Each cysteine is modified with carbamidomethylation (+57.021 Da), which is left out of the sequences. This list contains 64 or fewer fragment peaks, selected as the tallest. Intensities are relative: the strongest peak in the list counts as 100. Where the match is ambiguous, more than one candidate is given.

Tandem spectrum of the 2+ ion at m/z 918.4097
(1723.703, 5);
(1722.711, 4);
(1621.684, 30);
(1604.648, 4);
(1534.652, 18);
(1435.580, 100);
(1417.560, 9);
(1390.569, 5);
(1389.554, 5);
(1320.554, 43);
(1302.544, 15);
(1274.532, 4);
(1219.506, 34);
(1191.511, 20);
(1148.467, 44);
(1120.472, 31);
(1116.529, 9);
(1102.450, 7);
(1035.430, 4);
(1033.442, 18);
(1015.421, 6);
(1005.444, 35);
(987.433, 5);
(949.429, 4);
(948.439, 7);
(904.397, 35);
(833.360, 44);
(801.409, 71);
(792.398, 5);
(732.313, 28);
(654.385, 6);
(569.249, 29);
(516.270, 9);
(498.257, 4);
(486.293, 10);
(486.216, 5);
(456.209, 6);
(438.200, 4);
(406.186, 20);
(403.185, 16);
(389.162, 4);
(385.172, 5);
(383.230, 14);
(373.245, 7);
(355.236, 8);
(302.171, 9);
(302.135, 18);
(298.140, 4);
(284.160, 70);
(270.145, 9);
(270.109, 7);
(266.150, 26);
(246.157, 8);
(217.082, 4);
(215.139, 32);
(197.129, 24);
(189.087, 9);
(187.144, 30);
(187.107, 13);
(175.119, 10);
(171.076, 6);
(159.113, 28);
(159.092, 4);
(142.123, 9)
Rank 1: ITSVDT(fo)ADTATYYCAR (more likely than not); ITSVDTADT(fo)ATYYCAR (less likely)
Too few site-determining ions to place the modification firmly.
Protein: Immunoglobulin heavy variable V8-12 (Ighv8-12, A0A0G2JDE1)
Position in protein: 103-118
Matched peaks, taking the likeliest candidate: 159.113 -> int SV-CO, 171.076 -> int TS-H2O, 175.119 -> y1, 187.107 -> int SV, 187.144 -> a2, 189.087 -> int TS, 197.129 -> b2-H2O, 215.139 -> b2, 217.082 -> int DT, 246.157 -> y2, 284.160 -> b3-H2O, 302.135 -> int SVD, 302.171 -> b3, 383.230 -> b4-H2O, 389.162 -> y3-NH3, 403.185 -> int TSVD, 406.186 -> y3, 498.257 -> b5-H2O, 516.270 -> b5, 569.249 -> y4, 732.313 -> y5, 833.360 -> y6, 904.397 -> y7, 987.433 -> y8-H2O, 1005.444 -> y8, 1102.450 -> y9-H2O, 1120.472 -> y9, 1191.511 -> y10, 1302.544 -> y11-H2O, 1320.554 -> y11, 1417.560 -> y12-H2O, 1435.580 -> y12, 1534.652 -> y13, 1604.648 -> y14-NH3, 1621.684 -> y14, 1722.711 -> y15, 1723.703 -> y15 isotope

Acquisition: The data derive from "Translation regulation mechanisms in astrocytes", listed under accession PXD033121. Biological source: Mus musculus. Protein digestion was performed with trypsin. MS2 spectra: HCD, acquired on Q Exactive HF.